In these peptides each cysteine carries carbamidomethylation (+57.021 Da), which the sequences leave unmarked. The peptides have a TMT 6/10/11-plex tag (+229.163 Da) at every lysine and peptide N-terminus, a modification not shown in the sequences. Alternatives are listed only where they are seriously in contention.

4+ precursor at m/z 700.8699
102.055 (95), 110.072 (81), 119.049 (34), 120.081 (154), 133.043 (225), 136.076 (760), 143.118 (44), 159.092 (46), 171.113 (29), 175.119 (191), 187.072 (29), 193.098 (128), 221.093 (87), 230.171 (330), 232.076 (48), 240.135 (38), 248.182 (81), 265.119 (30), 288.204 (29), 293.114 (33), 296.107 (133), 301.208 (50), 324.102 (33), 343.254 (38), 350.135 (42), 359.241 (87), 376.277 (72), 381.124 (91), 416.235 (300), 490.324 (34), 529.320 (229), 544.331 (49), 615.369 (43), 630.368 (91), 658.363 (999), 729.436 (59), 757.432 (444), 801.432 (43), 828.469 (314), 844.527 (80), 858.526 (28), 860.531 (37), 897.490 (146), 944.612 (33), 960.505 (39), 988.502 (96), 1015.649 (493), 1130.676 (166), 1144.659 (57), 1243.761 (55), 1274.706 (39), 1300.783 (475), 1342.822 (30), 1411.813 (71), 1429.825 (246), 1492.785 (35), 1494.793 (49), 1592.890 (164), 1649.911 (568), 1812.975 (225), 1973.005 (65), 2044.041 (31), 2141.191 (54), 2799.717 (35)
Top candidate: ADIEVACYGYEGIDAVKEALR [0.99]
Elemental formula: C118[13C]8H200N28[15N]2O39S; Calculated mass: 2799.4519 Da; Mass error: -0.5 ppm; Matched intensity: 85%; Organism: Homo sapiens; Residues whose order the peaks leave open: V16-E18
Marked peaks: 175.119 = y1, 288.204 = y2, 359.241 = y3, 944.612 = y6, 1015.649 = y7, 1130.676 = y8, 1243.761 = y9, 1300.783 = y10, 1429.825 = y11, 1592.890 = y12, 1649.911 = y13, 1812.975 = y14, 1973.005 = y15, 2044.041 = y16, 301.208 = b1, 416.235 = b2, 529.320 = b3, 658.363 = b4, 757.432 = b5, 828.469 = b6, 988.502 = b7, 1411.813 = y11-H2O, 630.368 = a4, 729.436 = a5, 960.505 = a7, 143.118 = int VA-CO, 171.113 = int VA, 187.072 = int EG, 193.098 = int YG-CO, 221.093 = int YG, 232.076 = int AC, 265.119 = int YE-CO, 293.114 = int YE, 296.107 = int CY-CO, 324.102 = int CY, 350.135 = int GYE, 381.124 = int CYG, 102.055 = immonium E, 133.043 = immonium C(cam), 136.076 = immonium Y, 230.171 = cleaved tag

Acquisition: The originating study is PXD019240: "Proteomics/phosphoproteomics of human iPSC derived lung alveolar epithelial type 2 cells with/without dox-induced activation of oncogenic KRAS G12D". organism=Homo sapiens. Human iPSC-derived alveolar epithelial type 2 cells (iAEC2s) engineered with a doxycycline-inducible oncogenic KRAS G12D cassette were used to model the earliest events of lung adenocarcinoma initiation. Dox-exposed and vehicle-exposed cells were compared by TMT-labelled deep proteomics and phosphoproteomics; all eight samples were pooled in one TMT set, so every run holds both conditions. The peptides result from digestion with trypsin. Data were collected on Q Exactive HF-X. Peaks come from MaxQuant's processed lists, in which most multiply charged fragments are given as 1+.